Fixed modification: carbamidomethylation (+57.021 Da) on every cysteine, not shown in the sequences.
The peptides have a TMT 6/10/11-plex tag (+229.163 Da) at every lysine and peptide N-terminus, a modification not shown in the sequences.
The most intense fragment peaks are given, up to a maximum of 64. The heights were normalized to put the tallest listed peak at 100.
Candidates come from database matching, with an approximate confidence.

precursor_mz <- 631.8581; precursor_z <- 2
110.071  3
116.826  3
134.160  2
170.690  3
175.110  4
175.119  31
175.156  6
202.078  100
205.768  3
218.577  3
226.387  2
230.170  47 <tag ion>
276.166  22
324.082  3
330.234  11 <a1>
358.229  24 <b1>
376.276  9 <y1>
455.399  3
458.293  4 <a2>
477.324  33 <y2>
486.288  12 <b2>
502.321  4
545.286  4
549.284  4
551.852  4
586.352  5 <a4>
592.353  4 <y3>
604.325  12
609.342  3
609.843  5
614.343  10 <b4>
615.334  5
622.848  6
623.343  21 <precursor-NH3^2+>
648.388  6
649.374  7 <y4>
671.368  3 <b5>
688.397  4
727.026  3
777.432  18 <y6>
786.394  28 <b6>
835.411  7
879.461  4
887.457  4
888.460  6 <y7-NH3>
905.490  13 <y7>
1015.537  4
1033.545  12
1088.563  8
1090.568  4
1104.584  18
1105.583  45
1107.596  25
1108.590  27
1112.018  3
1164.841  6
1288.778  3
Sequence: QQGAGDTK (high)
Molecular formula: C47[13C]8H93N13[15N]2O18
Precursor mass error: -1.2 ppm
Explained intensity: 38%
Backbone bonds with an ion: 6 of 7
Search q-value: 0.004
Order taken from the database: G3-A4

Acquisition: The analysed material came from Chryseobacterium sp. P567. Sample conditions: strain: WX1; material: cells; time: 24 h; medium: doxycycline degradation medium. Protease used: trypsin. Instrument used: Orbitrap Exploris 480. Fragmentation used: HCD.